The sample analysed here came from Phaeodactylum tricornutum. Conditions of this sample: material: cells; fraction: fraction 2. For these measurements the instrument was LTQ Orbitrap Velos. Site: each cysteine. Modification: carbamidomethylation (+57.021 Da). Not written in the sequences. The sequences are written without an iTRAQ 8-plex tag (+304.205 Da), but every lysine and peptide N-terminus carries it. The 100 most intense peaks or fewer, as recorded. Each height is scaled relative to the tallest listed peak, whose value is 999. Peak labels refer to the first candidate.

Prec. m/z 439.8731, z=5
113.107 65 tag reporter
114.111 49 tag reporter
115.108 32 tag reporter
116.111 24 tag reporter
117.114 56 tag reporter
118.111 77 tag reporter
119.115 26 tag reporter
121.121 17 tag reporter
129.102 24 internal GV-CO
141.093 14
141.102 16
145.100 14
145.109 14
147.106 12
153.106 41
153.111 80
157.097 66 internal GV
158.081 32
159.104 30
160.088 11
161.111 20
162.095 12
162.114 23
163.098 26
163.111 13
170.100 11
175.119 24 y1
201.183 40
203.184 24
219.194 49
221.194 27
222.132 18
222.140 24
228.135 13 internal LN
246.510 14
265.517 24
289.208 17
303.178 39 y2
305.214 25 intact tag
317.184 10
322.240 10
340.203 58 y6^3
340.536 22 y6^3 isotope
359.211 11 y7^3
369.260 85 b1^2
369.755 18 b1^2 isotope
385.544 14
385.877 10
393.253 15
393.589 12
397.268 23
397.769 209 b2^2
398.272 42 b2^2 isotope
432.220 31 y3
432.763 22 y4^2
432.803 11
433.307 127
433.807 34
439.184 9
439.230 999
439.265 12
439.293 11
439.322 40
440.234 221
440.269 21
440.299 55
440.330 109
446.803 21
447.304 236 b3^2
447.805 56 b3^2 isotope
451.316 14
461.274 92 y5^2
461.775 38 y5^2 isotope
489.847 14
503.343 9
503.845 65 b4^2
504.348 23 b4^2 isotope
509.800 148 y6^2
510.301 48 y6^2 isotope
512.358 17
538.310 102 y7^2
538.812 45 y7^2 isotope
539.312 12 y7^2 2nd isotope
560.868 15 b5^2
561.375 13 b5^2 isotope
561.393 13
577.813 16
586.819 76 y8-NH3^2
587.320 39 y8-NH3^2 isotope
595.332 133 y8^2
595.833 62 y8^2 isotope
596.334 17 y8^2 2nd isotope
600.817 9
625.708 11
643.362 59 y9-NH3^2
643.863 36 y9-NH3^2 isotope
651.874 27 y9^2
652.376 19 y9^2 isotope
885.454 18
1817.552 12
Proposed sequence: KGVLNGPGKEQR
Match probability: 99%
Monoisotopic mass: 2194.3314 Da; Error: -1.0 ppm; Explained intensity: 49%; Cleavages seen: 11 of 11; Neutral mass: 2194.329 Da